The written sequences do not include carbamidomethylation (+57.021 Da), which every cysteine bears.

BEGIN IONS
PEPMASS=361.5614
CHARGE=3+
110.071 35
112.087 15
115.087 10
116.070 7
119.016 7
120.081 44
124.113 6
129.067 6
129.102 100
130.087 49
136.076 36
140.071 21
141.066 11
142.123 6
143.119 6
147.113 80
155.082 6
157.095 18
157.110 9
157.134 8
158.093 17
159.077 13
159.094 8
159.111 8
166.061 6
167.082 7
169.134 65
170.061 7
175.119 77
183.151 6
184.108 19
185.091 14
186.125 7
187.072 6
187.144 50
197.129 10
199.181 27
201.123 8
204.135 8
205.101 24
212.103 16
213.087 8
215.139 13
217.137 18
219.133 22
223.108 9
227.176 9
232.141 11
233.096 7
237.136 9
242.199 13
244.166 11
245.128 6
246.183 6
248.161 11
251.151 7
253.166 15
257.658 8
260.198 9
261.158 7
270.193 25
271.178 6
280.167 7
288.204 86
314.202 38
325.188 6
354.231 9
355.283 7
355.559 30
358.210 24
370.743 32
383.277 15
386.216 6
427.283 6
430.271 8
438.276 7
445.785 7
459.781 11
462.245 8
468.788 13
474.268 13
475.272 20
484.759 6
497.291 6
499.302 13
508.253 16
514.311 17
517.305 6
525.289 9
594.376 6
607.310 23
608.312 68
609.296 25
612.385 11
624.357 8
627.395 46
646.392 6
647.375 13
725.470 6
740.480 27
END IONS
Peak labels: {"y1-H2O": 129.10, "y1": 147.11, "y1-NH3": 130.09, "y6": 627.40, "y6++": 314.20, "y7++": 370.74, "parent-H2O+++": 355.56, "y7": 740.48, "y4": 358.21, "y5": 514.31, "b2-H2O": 212.10, "immonium R-NH3": 112.09, "internal-LLR": 383.28, "b9++": 468.79, "b9-H2O++": 459.78, "b6-H2O++": 354.23, "y5++": 257.66, "b2-NH3": 213.09, "y2": 204.14, "b4-H2O": 438.28, "y3": 261.16, "y2-H2O": 186.13, "b6": 725.47, "y5-NH3": 497.29, "b3-H2O": 325.19, "y8++": 427.28}
Candidates, best first: {"QTLLLRPGGK": 0.99}
Precursor mass error: +1.5 ppm | Intensity explained: 33% | Cleavages seen: 8 of 9 | Protein match: CCAAT/enhancer-binding protein zeta (CEBPZ, Q03701) | Protein positions: 173-182 | Species: Homo sapiens | Measured neutral mass: 1081.662 Da

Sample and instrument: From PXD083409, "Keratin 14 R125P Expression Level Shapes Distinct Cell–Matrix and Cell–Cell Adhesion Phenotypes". The biological material was derived from Homo sapiens. The sample: material: integrin adhesion complexes from keratinocytes; time: 72 h culture; extract: DTBP-crosslinked integrin adhesion complex isolation, in-gel trypsin digestion. The digestion used trypsin. The data come from Q Exactive HF.